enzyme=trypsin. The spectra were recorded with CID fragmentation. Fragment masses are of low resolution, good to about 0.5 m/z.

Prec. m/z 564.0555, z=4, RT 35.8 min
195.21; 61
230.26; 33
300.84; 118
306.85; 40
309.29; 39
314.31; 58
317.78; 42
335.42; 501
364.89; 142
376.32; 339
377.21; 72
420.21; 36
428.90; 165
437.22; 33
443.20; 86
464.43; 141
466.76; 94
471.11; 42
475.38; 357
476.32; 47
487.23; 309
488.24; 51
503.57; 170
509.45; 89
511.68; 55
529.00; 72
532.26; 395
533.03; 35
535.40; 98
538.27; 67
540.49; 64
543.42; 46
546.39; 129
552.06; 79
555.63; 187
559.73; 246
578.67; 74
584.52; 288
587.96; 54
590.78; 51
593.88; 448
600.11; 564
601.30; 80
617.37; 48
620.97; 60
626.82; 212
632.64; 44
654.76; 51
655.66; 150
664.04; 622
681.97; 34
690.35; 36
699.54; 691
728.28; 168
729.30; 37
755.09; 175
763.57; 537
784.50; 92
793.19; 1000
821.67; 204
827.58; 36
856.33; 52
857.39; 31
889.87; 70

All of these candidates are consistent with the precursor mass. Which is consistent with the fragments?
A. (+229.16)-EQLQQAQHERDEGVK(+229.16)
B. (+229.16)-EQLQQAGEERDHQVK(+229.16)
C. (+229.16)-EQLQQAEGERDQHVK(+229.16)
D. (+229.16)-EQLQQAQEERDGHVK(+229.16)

Final answer: D, (+229.16)-EQLQQAQEERDGHVK(+229.16).

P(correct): 0.99
Identified fragments: 793.19 is b11^2, 699.54 is y10^2, 664.04 is y9^2, 600.11 is y8^2, 763.57 is y11^2, 335.42 is y4^2, 593.88 is b13^3, 475.38 is y2, 376.32 is y1, 487.23 is b2, 559.73 is precursor-H2O^4, 821.67 is b12^2, 728.28 is b4, 428.90 is b5^2, 364.89 is b4^2, 464.43 is b6^2, 300.84 is b3^2, 535.40 is y7^2, 466.76 is y10^3, 784.50 is y5, 509.45 is y11^3, 443.20 is y9^3, 377.21 is y1 isotope, 889.87 is b13^2, 856.33 is b5, 488.24 is b2 isotope, 476.32 is y2 isotope, 729.30 is b4 isotope, 827.58 is y12^2, 857.39 is b5 isotope